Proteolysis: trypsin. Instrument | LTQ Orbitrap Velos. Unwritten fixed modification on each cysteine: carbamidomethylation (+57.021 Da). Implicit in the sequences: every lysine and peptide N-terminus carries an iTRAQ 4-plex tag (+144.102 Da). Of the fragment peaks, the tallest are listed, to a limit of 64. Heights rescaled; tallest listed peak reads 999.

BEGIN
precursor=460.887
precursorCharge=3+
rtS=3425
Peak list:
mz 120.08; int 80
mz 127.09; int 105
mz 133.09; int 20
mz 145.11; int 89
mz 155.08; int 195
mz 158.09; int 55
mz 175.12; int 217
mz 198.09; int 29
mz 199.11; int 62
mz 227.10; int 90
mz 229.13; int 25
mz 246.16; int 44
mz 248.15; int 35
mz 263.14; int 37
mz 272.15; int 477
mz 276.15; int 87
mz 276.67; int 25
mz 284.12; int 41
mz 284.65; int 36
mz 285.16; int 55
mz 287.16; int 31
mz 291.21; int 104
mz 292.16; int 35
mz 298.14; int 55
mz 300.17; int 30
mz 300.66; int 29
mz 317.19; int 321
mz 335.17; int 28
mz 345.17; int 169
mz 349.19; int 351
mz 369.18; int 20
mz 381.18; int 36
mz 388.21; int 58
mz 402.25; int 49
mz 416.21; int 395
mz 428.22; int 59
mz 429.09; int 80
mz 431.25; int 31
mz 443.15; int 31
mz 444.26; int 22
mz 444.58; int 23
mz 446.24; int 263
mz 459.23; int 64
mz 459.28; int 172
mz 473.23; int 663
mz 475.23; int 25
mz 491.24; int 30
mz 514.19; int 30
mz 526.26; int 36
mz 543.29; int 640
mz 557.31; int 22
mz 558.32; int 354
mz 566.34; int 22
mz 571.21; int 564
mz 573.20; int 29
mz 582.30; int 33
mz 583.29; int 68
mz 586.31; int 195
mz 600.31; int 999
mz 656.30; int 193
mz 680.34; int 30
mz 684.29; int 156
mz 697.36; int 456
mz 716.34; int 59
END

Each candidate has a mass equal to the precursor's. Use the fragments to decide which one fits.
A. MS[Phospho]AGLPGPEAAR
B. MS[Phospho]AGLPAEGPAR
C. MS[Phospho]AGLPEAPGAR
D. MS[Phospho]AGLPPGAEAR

MS[Phospho]AGLPGPEAAR, listed as A.

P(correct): 0.99
Explained peaks: internal-PG-CO (127.09), intact tag (145.11), internal-PG (155.08), y1-NH3 (158.09), y1 (175.12), internal-PE-CO (199.11), internal-PE (227.10), y2-NH3 (229.13), y2 (246.16), a1 (248.15), y5-H2O++ (263.14), y5++ (272.15), b1 (276.15), internal-GPE (284.12), internal-PEA (298.14), y3-NH3 (300.17), y6++ (300.66), y3 (317.19), b2-H3PO4 (345.17), y7++ (349.19), y11+++ (369.18), internal-PGPE (381.18), b3-H3PO4 (416.21), prec-H3PO4+++ (428.22), b2 (443.15), y4 (446.24), b4-H3PO4 (473.23), b3 (514.19), y5-NH3 (526.26), y5 (543.29), b4 (571.21), y6-H2O (582.30), y6-NH3 (583.29), b5-H3PO4 (586.31), y6 (600.31), a5 (656.30), y7-NH3 (680.34), b5 (684.29), y7 (697.36)